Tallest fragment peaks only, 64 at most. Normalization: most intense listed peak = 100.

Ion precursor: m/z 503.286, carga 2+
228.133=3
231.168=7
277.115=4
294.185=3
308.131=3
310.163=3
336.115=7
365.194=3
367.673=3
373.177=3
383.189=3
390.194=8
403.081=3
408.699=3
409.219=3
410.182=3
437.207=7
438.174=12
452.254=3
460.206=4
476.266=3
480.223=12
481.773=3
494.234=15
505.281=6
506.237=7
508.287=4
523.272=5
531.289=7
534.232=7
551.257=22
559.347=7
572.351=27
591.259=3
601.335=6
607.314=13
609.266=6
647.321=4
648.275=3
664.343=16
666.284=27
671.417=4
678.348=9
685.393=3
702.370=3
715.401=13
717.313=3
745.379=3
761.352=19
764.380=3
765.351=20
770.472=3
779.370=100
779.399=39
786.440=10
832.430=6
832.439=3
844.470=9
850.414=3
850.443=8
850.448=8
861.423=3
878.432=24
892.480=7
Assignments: y(4) 494.23, y(5) 607.31, y(6) 678.35, y(7)-CH4SO 715.40, y(7) 779.40, y(8) 892.48
Best match: LLTALAM[Oxidation]EK
ID confidence: good
Modified residues: oxidation on M7
Chemical formula: C44H80N10O14S
Backbone bonds with an ion: 5 of 8
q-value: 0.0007
Neutral mass: 1004.557 Da
Order taken from the database: A6-K9

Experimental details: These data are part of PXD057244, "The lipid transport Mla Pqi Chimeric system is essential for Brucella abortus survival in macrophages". Organism of origin: Brucella abortus. The study characterises Mpc, a lipid transport complex with homology to the Mla and Pqi systems, in Brucella abortus, looking at its roles in envelope stress tolerance, macrophage survival and outer membrane vesicle lipid composition. This proteomics dataset is a Strep-tag pull-down of MpcA from a strain carrying chromosomal MpcA-StrepTag, used to identify its interaction partners. Recorded for this sample: material: cell lysate; extract: Strep-tag affinity pull-down of MpcA (MagStrep XT beads). Proteins were subjected to digestion with trypsin. Which instrument? timsTOF Pro.